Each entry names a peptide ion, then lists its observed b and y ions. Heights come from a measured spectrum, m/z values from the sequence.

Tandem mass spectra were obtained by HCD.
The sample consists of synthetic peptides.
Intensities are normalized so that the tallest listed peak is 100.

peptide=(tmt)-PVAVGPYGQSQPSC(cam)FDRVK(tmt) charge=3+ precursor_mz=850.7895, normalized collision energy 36
316.226 [36] (y3(2+))
373.740 [1] (y4(2+))
376.276 [37] (y1)
426.291 [56] (b2)
447.274 [2] (y5(2+))
475.344 [14] (y2)
497.328 [100] (b3)
527.289 [3] (y6(2+))
596.397 [66] (b4)
619.332 [27] (y8(2+))
631.445 [30] (y3)
653.418 [66] (b5)
683.361 [3] (y9(2+))
726.877 [9] (y10(2+))
746.472 [3] (y4)
750.471 [2] (b6)
790.906 [4] (y11(2+))
819.417 [18] (y12(2+))
893.541 [4] (y5)
900.949 [3] (y13(2+))
913.534 [14] (b7)
949.475 [20] (y14(2+))
970.556 [13] (b8)
977.986 [45] (y15(2+))
1027.520 [15] (y16(2+))
1038.512 [5] (b17(2+))
1053.571 [3] (y6)
1063.039 [16] (y17(2+))
1088.046 [2] (b18(2+))
1098.615 [9] (b9)
1112.573 [4] (y18(2+))
1140.603 [6] (y7)
1185.646 [6] (b10)
1237.656 [54] (y8)
1313.705 [6] (b11)
1365.715 [6] (y9)
1452.747 [13] (y10)
1580.805 [3] (y11)
1637.827 [6] (y12)
1897.943 [4] (y14)
1954.964 [5] (y15)

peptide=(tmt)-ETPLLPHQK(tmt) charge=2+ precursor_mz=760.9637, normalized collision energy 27
359.213 [20] (b1)
376.276 [27] (y1)
460.260 [32] (b2)
504.334 [18] (y2)
531.337 [11] (y7(2+))
581.861 [7] (y8(2+))
641.393 [7] (y3)
670.397 [15] (b4)
738.446 [100] (y4)
783.481 [67] (b5)
1017.593 [14] (b7)
1061.667 [30] (y7)
1145.652 [6] (b8)
1162.715 [10] (y8)

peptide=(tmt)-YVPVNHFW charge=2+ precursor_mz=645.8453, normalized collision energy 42
205.097 [9] (y1)
352.166 [3] (y2)
393.234 [43] (b1)
470.266 [2] (b6(2+))
492.302 [100] (b2)
589.355 [7] (b3)
688.423 [31] (b4)
802.466 [52] (b5)

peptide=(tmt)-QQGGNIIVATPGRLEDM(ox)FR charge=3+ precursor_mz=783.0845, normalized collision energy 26
175.119 [22] (y1)
358.229 [17] (b1)
469.223 [39] (y3)
486.287 [9] (b2)
584.250 [4] (y4)
714.373 [22] (b5)
761.439 [30] (b13(2+))
827.457 [35] (b6)
882.502 [13] (b15(2+))
931.483 [9] (y17(2+))
940.015 [100] (b16(2+))
995.512 [13] (y18(2+))
1039.610 [4] (b8)
1087.067 [9] (b18(2+))
1110.647 [9] (b9)
1211.695 [9] (b10)

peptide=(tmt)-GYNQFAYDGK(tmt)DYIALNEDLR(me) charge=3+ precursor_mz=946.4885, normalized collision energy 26
189.135 [7] (y1)
287.192 [1] (b1)
302.219 [100] (y2)
417.246 [3] (y3)
450.255 [2] (b2)
564.298 [2] (b3)
692.357 [2] (b4)
773.415 [1] (y6)
801.919 [5] (b10(2+))
825.457 [50] (y12(2+))
839.425 [2] (b5)
844.452 [3] (y7)
859.433 [21] (b11(2+))
882.970 [2] (y13(2+))
910.462 [3] (b6)
957.536 [2] (y8)
964.502 [2] (y14(2+))
997.507 [10] (b13(2+))
1000.020 [1] (y15(2+))
1033.025 [4] (b14(2+))
1073.525 [3] (b7)
1089.567 [2] (b15(2+))
1120.600 [7] (y9)
1188.552 [16] (b8)
1194.605 [1] (y18(2+))
1211.110 [3] (b17(2+))
1268.623 [49] (b18(2+))
1325.166 [2] (b19(2+))

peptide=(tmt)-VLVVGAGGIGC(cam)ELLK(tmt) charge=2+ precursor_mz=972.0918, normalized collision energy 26
329.239 [46] (b1)
376.276 [54] (y1)
442.323 [53] (b2)
489.360 [17] (y2)
541.391 [96] (b3)
602.444 [19] (y3)
640.460 [100] (b4)
697.481 [27] (b5)
701.900 [5] (y12(2+))
731.486 [6] (y4)
768.518 [48] (b6)
807.976 [6] (y14(2+))
825.540 [22] (b7)
882.561 [12] (b8)
891.517 [9] (y5)
948.539 [51] (y6)
995.645 [41] (b9)
1118.644 [21] (y8)
1175.666 [49] (y9)
1212.697 [3] (b11)
1246.703 [20] (y10)
1303.724 [90] (y11)
1341.740 [12] (b12)
1402.793 [64] (y12)
1454.824 [11] (b13)
1501.861 [27] (y13)
1567.908 [21] (b14)
1614.945 [22] (y14)